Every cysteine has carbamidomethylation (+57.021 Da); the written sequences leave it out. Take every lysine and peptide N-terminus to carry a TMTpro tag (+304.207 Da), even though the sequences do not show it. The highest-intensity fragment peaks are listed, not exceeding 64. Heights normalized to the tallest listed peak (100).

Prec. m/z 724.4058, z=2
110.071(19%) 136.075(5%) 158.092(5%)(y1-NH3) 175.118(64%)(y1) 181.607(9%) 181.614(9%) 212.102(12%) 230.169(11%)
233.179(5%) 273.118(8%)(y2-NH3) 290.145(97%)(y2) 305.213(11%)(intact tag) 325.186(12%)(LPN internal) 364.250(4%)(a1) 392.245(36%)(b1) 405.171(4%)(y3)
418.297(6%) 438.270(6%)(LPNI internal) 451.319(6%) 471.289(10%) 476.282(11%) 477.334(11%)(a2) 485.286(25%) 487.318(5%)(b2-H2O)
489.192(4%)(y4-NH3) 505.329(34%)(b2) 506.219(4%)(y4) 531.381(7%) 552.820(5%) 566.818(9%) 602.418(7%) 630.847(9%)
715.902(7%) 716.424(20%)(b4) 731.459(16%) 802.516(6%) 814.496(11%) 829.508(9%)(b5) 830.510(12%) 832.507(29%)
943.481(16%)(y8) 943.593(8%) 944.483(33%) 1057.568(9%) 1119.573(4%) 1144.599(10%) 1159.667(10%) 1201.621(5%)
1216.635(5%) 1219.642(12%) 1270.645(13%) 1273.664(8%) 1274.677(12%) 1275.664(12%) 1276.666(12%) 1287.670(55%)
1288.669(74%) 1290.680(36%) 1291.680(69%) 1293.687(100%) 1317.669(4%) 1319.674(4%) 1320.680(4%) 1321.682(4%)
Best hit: SLPNILTDDR
Assignment confidence: 0.99
Competing matches: none close
Molecular formula: C56[13C]7H107N15[15N]2O21; Mass error: -2.2 ppm; Explained intensity: 32%; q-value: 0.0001; Protein match: Nucleolar protein 10 (NOL10, Q9BSC4); Stretches of unproven order: P3-N4

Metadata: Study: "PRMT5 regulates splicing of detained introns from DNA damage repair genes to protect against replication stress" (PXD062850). Sample origin: Homo sapiens. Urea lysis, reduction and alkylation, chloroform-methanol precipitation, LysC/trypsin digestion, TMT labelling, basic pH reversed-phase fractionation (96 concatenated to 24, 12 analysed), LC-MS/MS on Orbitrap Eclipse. Recorded for this sample: material: Merkel cell carcinoma cells. The digestion used trypsin. Instrument used: Orbitrap Eclipse. Fragmentation used: HCD.